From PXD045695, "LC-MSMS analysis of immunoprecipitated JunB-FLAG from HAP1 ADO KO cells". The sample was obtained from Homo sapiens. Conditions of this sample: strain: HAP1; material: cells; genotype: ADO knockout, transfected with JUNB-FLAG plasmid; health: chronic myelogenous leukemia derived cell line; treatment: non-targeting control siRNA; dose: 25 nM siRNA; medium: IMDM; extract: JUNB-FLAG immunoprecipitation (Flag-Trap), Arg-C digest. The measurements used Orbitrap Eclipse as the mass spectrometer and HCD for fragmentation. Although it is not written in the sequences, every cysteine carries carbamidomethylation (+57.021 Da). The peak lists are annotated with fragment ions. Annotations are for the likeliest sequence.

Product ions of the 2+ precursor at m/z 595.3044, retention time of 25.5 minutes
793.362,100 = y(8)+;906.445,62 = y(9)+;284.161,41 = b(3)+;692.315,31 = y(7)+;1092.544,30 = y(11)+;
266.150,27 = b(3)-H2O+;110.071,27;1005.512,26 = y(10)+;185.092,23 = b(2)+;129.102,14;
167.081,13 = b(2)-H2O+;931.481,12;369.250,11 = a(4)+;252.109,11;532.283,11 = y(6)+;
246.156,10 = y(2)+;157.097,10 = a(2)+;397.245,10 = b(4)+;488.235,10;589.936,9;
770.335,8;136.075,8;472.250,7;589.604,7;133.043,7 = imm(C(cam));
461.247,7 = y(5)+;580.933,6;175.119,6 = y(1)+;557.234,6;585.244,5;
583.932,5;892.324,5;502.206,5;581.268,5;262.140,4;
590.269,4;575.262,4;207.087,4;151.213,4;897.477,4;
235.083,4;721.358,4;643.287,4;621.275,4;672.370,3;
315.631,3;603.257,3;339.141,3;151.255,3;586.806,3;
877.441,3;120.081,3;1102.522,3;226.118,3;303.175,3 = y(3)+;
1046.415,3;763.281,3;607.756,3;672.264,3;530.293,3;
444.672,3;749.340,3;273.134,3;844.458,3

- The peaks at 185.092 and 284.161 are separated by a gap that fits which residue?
  Gap: 99.069 | Match: valine (V) | Residue mass: 99.068

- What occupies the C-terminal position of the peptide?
  R = arginine.

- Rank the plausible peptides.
  #1 PSVITCASAGAR, probability 0.99